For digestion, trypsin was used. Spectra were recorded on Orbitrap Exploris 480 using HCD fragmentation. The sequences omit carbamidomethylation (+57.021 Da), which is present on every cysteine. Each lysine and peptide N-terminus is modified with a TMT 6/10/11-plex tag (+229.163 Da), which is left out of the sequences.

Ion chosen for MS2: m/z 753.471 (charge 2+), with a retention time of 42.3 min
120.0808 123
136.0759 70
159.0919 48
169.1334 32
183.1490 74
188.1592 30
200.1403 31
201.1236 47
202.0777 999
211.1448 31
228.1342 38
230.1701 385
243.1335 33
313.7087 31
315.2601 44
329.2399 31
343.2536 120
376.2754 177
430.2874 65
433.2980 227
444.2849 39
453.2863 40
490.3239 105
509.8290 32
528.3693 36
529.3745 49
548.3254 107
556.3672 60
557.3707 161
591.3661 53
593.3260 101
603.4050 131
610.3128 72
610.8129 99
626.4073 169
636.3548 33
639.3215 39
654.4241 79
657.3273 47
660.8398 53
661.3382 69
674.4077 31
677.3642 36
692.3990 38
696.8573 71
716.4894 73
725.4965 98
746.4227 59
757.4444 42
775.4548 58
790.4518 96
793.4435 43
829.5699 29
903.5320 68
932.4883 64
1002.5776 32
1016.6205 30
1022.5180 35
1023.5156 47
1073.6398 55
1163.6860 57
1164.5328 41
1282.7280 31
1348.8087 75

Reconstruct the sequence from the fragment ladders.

Charge 2+ and m/z 753.471 put the neutral mass of the precursor at 1504.927 Da.

Stepping through the y ions from the C-terminus, beginning from water plus a proton (19.018):
y1 376.2754: +357.2576 = K(+229.16)
y2 433.2980: +57.0226 = G
y3 548.3254: +115.0274 = perhaps D
y4 677.3642: +129.0388 = E
y5 790.4518: +113.0876 = L/I
y6 903.5320: +113.0802 = L/I
y7 1016.6205: +113.0885 = L/I
y8 1163.6860: +147.0655 = F
Subtract the last y ion from the whole peptide (MH+): 342.25 = L/I with the terminal +229.16

For the b series, read from the N-terminus and start from a proton (1.007):
b1 343.2536: +342.2463 = L/I with the terminal +229.16
b2 490.3239: +147.0703 = F
b3 603.4050: +113.0811 = L/I
b4 716.4894: +113.0844 = L/I
b5 829.5699: +113.0805 = L/I
b7 1073.6398: +244.0699 = a gap that may be D + E, or M(+15.99) + P (this step gives no order)
Gap between the last b ion and the whole peptide (MH+, less water): 414.28 = a gap that may be G + K(+229.16) (this step gives no order)

Partial sequence: LFLLLE(115.0274 Da)GK. L stands for leucine or isoleucine, which have the same mass.

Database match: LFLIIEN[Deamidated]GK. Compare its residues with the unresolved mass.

N[Deamidated] accounts for the 115.0274 gap (calc. 115.027).
Total: 1504.927 Da calculated, 1504.927 Da from the precursor.

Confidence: 99%
Matched peaks:
- 120.0808: imm. F
- 230.1701: cleaved tag
- 315.2601: a1
- 343.2536: b1
- 376.2754: y1
- 433.2980: y2
- 490.3239: b2
- 548.3254: y3
- 603.4050: b3
- 677.3642: y4
- 716.4894: b4
- 790.4518: y5
- 829.5699: b5
- 903.5320: y6
- 1016.6205: y7
- 1073.6398: b7
- 1163.6860: y8